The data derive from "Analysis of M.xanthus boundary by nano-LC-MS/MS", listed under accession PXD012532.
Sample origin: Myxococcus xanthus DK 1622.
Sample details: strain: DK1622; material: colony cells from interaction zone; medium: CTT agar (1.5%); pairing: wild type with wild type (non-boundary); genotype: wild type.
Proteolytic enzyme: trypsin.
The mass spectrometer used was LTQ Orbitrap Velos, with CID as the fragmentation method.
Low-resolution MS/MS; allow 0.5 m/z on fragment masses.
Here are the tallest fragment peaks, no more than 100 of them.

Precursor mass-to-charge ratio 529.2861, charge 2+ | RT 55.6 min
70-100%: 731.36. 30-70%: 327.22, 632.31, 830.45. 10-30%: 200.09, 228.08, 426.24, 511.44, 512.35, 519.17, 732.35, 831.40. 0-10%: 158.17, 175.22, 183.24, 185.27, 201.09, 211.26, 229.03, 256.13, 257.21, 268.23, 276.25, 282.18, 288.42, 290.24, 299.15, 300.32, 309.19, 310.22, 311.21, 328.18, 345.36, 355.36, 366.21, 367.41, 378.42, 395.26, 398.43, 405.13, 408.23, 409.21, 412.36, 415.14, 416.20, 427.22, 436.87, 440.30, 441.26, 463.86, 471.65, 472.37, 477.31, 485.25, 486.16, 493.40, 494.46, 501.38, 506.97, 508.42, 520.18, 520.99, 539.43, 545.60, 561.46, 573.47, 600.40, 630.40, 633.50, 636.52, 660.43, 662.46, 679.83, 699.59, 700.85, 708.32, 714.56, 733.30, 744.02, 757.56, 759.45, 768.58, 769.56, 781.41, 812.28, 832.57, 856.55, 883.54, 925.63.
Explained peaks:
mz,ion
175.22,y1
290.24,y2
405.13,y3
519.17,y4
632.31,y5
731.36,y6
830.45,y7
472.37,y8^2+
228.08,b2
327.22,b3
426.24,b4
539.43,b5
211.26,b2-NH3
309.19,b3-H2O
409.21,b4-NH3
200.09,a2
299.15,a3
511.44,a5
427.22,b4 13C
520.18,y4 13C
633.50,y5 13C
732.35,y6 13C
831.40,y7 13C
Proposed peptide: NLVVLNDDR (confidence 0.99)
Calculated mass: 1056.5564 Da; Bond coverage: 8 of 8; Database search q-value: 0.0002; Protein: Conserved domain protein (MXAN_5024, Q1D2E4); Residues: 299-307; Taxon: Myxococcus xanthus; Residues whose order the peaks leave open: none